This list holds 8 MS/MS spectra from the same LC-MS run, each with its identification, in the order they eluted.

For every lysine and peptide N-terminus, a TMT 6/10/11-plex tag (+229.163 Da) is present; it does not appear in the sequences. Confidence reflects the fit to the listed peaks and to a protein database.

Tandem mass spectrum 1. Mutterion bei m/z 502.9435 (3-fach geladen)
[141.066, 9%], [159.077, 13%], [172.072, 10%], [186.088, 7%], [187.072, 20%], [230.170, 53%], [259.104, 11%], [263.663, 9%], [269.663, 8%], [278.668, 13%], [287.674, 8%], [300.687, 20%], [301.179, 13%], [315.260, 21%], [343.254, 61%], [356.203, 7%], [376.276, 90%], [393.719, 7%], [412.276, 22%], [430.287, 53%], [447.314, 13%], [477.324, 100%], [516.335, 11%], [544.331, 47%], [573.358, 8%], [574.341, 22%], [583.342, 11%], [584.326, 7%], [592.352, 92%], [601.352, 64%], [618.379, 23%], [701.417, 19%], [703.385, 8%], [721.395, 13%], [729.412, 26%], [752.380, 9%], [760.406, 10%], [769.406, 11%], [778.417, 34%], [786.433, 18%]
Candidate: ISNGQGEDTK [99%]
Monoisotopic mass: 1505.8091 Da
Share of listed intensity explained: 87%
Cleavages seen: 9 of 9
Interpreted peaks:
y1+ +K	376.28
y2+ +T	477.32
y3+ +D	592.35
y4+ +E	721.40
y5+ +G	778.42
b1+ +I	343.25
b2+ +S	430.29
b3+ +N	544.33
b4+ +G	601.35
b5+ +Q	729.41
b6+ +G	786.43
y3-H2O+	574.34
y3-H2O++	287.67
y4-H2O+	703.39
y5-H2O+	760.41
b2-H2O+	412.28
b4-H2O+	583.34
b4-NH3+	584.33
b6-NH3+	769.41
a1+	315.26
a3+	516.34
a4+	573.36
a5+	701.42
GE-CO internal	159.08
NG internal	172.07
GQ internal	186.09
GE internal	187.07
SNG internal	259.10
intact tag	230.17

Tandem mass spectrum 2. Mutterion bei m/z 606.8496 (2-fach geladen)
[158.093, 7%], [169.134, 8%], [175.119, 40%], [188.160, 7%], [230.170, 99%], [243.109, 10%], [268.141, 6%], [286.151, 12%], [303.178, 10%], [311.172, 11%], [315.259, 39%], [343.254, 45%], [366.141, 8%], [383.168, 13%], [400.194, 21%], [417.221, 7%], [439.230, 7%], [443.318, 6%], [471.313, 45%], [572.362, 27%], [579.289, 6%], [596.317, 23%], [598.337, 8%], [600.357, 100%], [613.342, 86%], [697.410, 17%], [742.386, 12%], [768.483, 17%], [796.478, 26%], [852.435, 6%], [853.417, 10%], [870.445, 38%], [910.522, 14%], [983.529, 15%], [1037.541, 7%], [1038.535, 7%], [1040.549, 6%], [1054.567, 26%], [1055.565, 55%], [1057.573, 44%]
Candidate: IQEPVNQR [99%]
Monoisotopic mass: 1211.6825 Da
Share of listed intensity explained: 78%
Cleavages seen: 7 of 7
Organism: Drosophila melanogaster
Interpreted peaks:
y1+ +R	175.12
y2+ +Q	303.18
y3+ +N	417.22
y5+ +PV	613.34
y6+ +E	742.39
y7+ +Q	870.45
b1+ +I	343.25
b2+ +Q	471.31
b3+ +E	600.36
b4+ +P	697.41
b5+ +V	796.48
b6+ +N	910.52
y1-NH3+	158.09
y2-NH3+	286.15
y3-NH3+	400.19
y5-NH3+	596.32
y7-H2O+	852.44
y7-NH3+	853.42
a1+	315.26
a2+	443.32
a3+	572.36
a5+	768.48
precursor-NH3++	598.34
NQ internal	243.11
PVN internal	311.17
PVNQ internal	439.23
intact tag	230.17

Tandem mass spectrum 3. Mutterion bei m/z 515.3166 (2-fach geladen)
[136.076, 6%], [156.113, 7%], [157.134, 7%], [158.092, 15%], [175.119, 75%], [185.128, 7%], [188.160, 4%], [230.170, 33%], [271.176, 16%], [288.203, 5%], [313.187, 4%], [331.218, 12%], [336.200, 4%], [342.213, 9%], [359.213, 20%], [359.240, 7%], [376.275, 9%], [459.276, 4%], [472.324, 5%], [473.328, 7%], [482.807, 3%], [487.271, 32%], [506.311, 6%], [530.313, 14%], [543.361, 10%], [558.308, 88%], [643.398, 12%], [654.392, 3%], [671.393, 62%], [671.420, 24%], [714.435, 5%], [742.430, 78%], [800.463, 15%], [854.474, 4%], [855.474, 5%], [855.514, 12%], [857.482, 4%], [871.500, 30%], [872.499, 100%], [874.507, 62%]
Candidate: EQAIALR [99%]
Monoisotopic mass: 1028.6181 Da
Share of listed intensity explained: 68%
Cleavages seen: 6 of 6
Interpreted peaks:
y1+ +R	175.12
y2+ +L	288.20
y3+ +A	359.24
y4+ +I	472.32
y5+ +A	543.36
y6+ +Q	671.42
b1+ +E	359.21
b2+ +Q	487.27
b3+ +A	558.31
b4+ +I	671.39
b5+ +A	742.43
b6+ +L	855.51
y1-NH3+	158.09
y2-NH3+	271.18
y3-NH3+	342.21
y6-NH3+	654.39
a1+	331.22
a2+	459.28
a3+	530.31
a4+	643.40
a5+	714.44
precursor-H2O++	506.31
AI-CO internal	157.13
AI internal	185.13
QAI internal	313.19
intact tag	230.17

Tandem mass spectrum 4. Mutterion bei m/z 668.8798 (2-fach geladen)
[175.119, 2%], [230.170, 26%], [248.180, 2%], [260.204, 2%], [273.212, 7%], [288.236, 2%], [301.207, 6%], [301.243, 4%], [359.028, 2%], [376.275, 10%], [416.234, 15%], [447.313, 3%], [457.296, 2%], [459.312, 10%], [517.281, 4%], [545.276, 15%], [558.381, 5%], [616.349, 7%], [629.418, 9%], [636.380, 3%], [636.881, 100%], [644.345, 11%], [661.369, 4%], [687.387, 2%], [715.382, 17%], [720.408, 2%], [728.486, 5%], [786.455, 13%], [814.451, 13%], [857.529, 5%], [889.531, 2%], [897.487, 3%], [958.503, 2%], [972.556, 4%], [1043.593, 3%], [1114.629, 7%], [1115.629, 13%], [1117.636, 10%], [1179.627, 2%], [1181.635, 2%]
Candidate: ADEVAVM[+15.9949]K [99%]
Monoisotopic mass: 1335.7474 Da
Share of listed intensity explained: 81%
Cleavages seen: 7 of 7
Organism: Drosophila melanogaster
Interpreted peaks:
y1+ +K	376.28
b1+ +A	301.21
b2+ +D	416.23
b3+ +E	545.28
b4+ +V	644.35
b5+ +A	715.38
b6+ +V	814.45
y2-CH4SO+	459.31
y3-CH4SO+	558.38
y4-CH4SO+	629.42
y5-CH4SO+	728.49
y6-CH4SO+	857.53
y7-CH4SO+	972.56
b7-CH4SO+	897.49
a1+	273.21
a3+	517.28
a4+	616.35
a5+	687.39
a6+	786.46
precursor-CH4SO++	636.88
intact tag	230.17

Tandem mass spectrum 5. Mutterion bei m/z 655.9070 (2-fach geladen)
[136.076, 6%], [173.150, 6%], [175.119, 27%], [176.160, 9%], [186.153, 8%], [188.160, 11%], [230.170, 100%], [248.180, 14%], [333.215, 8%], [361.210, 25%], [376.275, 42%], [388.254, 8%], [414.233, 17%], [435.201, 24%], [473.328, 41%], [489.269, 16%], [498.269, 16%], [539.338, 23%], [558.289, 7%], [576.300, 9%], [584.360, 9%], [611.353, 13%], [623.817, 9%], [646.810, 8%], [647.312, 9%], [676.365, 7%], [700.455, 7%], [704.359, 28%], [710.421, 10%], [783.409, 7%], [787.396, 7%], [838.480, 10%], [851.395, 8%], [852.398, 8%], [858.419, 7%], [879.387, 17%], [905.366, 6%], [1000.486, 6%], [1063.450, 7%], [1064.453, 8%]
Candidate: MHLVQPK [99%]
Monoisotopic mass: 1309.7946 Da
Share of listed intensity explained: 46%
Cleavages seen: 6 of 6
Organism: Drosophila melanogaster
Interpreted peaks:
y1+ +K	376.28
y2+ +P	473.33
y4+ +VQ	700.46
b1+ +M	361.21
b2+ +H	498.27
b3+ +L	611.35
b4+ +V	710.42
b5+ +Q	838.48
y3-NH3+	584.36
a1+	333.22
intact tag	230.17

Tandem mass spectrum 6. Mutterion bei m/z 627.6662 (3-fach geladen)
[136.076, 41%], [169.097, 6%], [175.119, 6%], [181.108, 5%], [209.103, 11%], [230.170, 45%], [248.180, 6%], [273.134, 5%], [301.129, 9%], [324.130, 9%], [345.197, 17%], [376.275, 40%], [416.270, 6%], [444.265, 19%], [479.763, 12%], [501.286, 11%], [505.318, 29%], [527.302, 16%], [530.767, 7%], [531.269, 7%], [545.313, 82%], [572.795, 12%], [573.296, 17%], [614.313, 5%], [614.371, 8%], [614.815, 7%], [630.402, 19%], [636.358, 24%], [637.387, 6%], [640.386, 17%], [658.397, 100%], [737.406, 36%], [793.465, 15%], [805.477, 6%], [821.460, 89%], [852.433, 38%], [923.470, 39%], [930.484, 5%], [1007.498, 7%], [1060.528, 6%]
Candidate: DVTIYHADTMEK [99%]
Monoisotopic mass: 1879.9755 Da
Share of listed intensity explained: 93%
Cleavages seen: 11 of 11
Organism: Drosophila melanogaster
Interpreted peaks:
y1+ +K	376.28
y2+ +E	505.32
y3+ +M	636.36
y4+ +T	737.41
y5+ +D	852.43
y6+ +A	923.47
y7+ +H	1060.53
y7++	530.77
b1+ +D	345.20
b2+ +V	444.27
b3+ +T	545.31
b4+ +I	658.40
b5+ +Y	821.46
b6++ +H	479.76
b8++ +AD	572.80
b3-H2O+	527.30
b4-H2O+	640.39
b9-H2O++	614.31
a2+	416.27
a4+	630.40
a5+	793.47
HA-CO internal	181.11
HA internal	209.10
YH-CO internal	273.13
YH internal	301.13
HAD internal	324.13
immonium Y	136.08
intact tag	230.17
y7++ 13C	531.27
b8++ 13C	573.30
b9-H2O++ 13C	614.82

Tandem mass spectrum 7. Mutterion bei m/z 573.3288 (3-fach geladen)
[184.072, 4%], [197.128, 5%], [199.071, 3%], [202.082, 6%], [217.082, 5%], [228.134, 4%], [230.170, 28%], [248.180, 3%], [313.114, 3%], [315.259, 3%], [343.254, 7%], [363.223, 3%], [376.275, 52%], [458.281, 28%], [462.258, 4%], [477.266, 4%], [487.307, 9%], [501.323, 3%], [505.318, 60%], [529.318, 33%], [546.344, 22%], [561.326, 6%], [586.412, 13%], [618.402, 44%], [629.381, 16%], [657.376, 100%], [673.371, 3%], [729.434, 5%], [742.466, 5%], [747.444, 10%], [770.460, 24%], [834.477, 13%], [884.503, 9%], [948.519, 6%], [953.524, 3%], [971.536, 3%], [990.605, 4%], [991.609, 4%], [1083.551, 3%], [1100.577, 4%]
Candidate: IDAQINSELEK [99%]
Monoisotopic mass: 1716.9664 Da
Share of listed intensity explained: 87%
Cleavages seen: 10 of 10
Organism: Drosophila melanogaster
Interpreted peaks:
y1+ +K	376.28
y2+ +E	505.32
y3+ +L	618.40
y4+ +E	747.44
y5+ +S	834.48
y6+ +N	948.52
b1+ +I	343.25
b2+ +D	458.28
b3+ +A	529.32
b4+ +Q	657.38
b5+ +I	770.46
b6+ +N	884.50
b7+ +S	971.54
b8+ +E	1100.58
y2-H2O+	487.31
y4-H2O+	729.43
b7-H2O+	953.52
b8-NH3+	1083.55
a1+	315.26
a3+	501.32
a4+	629.38
a5+	742.47
NS-H2O internal	184.07
SE-H2O internal	199.07
NS internal	202.08
SE internal	217.08
IN internal	228.13
intact tag	230.17

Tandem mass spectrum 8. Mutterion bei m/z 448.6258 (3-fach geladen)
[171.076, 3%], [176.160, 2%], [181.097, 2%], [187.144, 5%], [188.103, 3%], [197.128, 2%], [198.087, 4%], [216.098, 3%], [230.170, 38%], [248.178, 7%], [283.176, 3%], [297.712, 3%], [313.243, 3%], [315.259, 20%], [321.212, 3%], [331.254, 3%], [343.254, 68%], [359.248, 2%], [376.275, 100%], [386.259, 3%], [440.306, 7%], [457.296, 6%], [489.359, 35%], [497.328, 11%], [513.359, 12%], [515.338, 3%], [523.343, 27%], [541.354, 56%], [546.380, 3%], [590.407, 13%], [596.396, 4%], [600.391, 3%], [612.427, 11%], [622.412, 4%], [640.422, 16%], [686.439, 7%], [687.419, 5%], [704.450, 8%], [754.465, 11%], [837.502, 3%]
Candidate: LPTVNTIK [99%]
Monoisotopic mass: 1342.8590 Da
Share of listed intensity explained: 87%
Cleavages seen: 7 of 7
Organism: Drosophila melanogaster
Interpreted peaks:
y1+ +K	376.28
y2+ +I	489.36
y3+ +T	590.41
y4+ +N	704.45
b1+ +L	343.25
b2+ +P	440.31
b3+ +T	541.35
b4+ +V	640.42
b5+ +N	754.47
y1-NH3+	359.25
y4-H2O+	686.44
y4-NH3+	687.42
b3-H2O+	523.34
b4-H2O+	622.41
b6-H2O+	837.50
a1+	315.26
a3+	513.36
a4+	612.43
NT-CO internal	188.10
NT-H2O internal	198.09
NT internal	216.10
intact tag	230.17

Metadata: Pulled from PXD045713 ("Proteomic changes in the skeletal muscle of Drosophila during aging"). Sample organism: Drosophila melanogaster. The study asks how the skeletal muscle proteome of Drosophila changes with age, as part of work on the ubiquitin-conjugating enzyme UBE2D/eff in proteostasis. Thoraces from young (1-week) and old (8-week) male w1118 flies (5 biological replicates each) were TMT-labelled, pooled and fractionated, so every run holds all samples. Sample conditions: run type: fraction series; strain: w1118; material: thorax (skeletal muscle), male; mixed conditions: age 1 week and 8 weeks; fraction: 10. Digestion enzyme: trypsin. Data were collected with HCD fragmentation on Orbitrap Fusion.